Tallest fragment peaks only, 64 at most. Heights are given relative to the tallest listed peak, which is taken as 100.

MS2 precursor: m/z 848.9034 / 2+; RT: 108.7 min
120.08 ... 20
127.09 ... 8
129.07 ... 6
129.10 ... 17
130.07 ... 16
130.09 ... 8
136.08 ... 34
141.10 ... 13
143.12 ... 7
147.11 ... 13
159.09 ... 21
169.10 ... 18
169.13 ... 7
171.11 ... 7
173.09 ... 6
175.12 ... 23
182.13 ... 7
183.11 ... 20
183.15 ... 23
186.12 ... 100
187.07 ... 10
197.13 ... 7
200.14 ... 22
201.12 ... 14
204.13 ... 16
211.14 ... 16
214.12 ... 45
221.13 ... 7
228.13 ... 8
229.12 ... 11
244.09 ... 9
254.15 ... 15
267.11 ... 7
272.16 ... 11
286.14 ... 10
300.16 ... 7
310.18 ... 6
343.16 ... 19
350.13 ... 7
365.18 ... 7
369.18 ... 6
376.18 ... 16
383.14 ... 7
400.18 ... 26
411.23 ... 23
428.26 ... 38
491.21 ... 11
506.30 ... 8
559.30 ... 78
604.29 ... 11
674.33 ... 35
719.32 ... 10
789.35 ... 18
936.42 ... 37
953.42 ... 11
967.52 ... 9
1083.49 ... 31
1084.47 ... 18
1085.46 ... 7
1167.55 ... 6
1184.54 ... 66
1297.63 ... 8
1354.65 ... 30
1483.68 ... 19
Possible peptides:
1. NVEGITFFDDMPGVR: very high
PTMs: none | Precursor error: -0.2 ppm | Explained intensity: 61% | Bonds covered: 11 of 14 | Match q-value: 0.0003 | Precursor neutral mass: 1695.792 Da
Identified fragments: 120.08 = F immonium, 143.12 = internal GI-CO, 171.11 = internal GI, 175.12 = y1, 186.12 = a2, 187.07 = internal EG, 201.12 = internal VE-CO, 214.12 = b2, 229.12 = internal VE, 254.15 = internal PGV, 272.16 = internal GIT, 286.14 = internal VEG, 300.16 = internal EGI, 343.16 = b3, 400.18 = b4, 411.23 = y4-NH3, 428.26 = y4, 559.30 = y5, 674.33 = y6, 789.35 = y7, 936.42 = y8, 1083.49 = y9, 1184.54 = y10, 1297.63 = y11, 1354.65 = y12, 1483.68 = y13

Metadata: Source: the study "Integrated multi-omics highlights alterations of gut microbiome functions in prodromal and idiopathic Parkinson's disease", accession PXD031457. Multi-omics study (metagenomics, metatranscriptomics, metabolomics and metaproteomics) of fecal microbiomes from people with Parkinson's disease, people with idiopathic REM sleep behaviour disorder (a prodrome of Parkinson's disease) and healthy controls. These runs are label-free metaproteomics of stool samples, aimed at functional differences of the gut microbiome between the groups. Sample details: organism: human gut metagenome; material: feces. Proteins were cut into peptides with trypsin. Measured on Q Exactive HF.